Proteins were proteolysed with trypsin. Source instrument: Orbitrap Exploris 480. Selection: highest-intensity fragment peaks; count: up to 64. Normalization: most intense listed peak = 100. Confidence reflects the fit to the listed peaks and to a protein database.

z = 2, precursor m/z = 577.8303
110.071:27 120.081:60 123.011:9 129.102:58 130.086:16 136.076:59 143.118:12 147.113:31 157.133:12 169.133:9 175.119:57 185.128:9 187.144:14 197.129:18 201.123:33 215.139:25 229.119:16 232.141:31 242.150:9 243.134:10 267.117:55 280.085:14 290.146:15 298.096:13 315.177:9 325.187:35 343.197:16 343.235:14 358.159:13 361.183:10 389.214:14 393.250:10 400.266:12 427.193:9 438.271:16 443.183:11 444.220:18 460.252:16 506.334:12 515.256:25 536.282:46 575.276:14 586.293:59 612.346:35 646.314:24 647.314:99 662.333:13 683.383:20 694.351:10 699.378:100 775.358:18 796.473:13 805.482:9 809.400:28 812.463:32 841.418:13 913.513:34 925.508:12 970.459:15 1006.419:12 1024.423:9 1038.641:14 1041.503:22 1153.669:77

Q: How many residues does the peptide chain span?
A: Residue count: 12.

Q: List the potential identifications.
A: GAITIIAAPDGR
Estimated confidence: almost certain
Alternative assignments: none in contention

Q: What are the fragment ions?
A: 175.119 = y1; 232.141 = y2; 242.150 = b3; 325.187 = b4-H2O; 343.197 = b4; 427.193 = y4-NH3; 438.271 = b5-H2O; 444.220 = y4; 515.256 = y5; 586.293 = y6; 699.378 = y7; 812.463 = y8; 913.513 = y9